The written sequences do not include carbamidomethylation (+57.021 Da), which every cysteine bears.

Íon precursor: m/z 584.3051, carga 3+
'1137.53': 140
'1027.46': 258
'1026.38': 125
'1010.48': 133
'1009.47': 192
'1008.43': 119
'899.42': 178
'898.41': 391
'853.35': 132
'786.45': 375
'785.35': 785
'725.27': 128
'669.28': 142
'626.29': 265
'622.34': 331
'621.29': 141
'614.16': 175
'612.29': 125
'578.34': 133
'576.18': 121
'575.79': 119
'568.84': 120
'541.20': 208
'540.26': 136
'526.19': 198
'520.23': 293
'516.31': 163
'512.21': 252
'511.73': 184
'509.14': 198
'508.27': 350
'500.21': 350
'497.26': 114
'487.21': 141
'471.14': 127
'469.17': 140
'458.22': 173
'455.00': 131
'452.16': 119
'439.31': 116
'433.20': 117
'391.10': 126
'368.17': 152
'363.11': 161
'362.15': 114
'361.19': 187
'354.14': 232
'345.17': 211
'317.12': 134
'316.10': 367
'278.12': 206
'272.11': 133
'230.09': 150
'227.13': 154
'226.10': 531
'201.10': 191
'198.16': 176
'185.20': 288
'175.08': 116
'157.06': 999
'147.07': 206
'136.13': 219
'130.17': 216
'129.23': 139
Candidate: AIAEDPQQIYNFTIK (very high)
Modifications: none
Calculated monoisotopic mass: 1749.8938 Da
Precursor mass error: -0.2 ppm
Matched intensity: 45%
Protein: Malate dehydrogenase (Oxaloacetate decarboxylating) (Tery_3983, Q10XL6)
Protein's organism: Trichodesmium erythraeum
Order taken from the database: A1-I2, A3-D5, P6-Q7, T13-I14
Peak assignments:
'1137.53': 140 <y9-NH3>
'1027.46': 258 <?>
'1026.38': 125 <?>
'1010.48': 133 <y8-NH3 M+1>
'1009.47': 192 <y8-NH3>
'1008.43': 119 <?>
'899.42': 178 <y7 M+1>
'898.41': 391 <y7>
'853.35': 132 <b8>
'786.45': 375 <y6 M+1>
'785.35': 785 <y6>
'725.27': 128 <b7>
'669.28': 142 <?>
'626.29': 265 <y10 2+>
'622.34': 331 <y5>
'621.29': 141 <?>
'614.16': 175 <?>
'612.29': 125 <?>
'578.34': 133 <?>
'576.18': 121 <?>
'575.79': 119 <?>
'568.84': 120 <?>
'541.20': 208 <?>
'540.26': 136 <?>
'526.19': 198 <?>
'520.23': 293 <?>
'516.31': 163 <?>
'512.21': 252 <?>
'511.73': 184 <?>
'509.14': 198 <?>
'508.27': 350 <y4>
'500.21': 350 <b5>
'497.26': 114 <?>
'487.21': 141 <?>
'471.14': 127 <?>
'469.17': 140 <?>
'458.22': 173 <?>
'455.00': 131 <?>
'452.16': 119 <?>
'439.31': 116 <?>
'433.20': 117 <?>
'391.10': 126 <?>
'368.17': 152 <?>
'363.11': 161 <b7 2+>
'362.15': 114 <?>
'361.19': 187 <y3>
'354.14': 232 <b7-H2O 2+>
'345.17': 211 <?>
'317.12': 134 <?>
'316.10': 367 <?>
'278.12': 206 <?>
'272.11': 133 <?>
'230.09': 150 <?>
'227.13': 154 <?>
'226.10': 531 <?>
'201.10': 191 <?>
'198.16': 176 <?>
'185.20': 288 <b2>
'175.08': 116 <?>
'157.06': 999 <a2>
'147.07': 206 <y1>
'136.13': 219 <immonium Y>
'130.17': 216 <?>
'129.23': 139 <?>

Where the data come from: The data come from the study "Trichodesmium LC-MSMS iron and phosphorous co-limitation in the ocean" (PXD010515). The origin of the sample is Trichodesmium erythraeum IMS101. Sample details: strain: IMS101. The sample was digested using trypsin. MS instrument: Orbitrap Fusion. Fragments were measured at unit resolution, so match them within 0.5 m/z.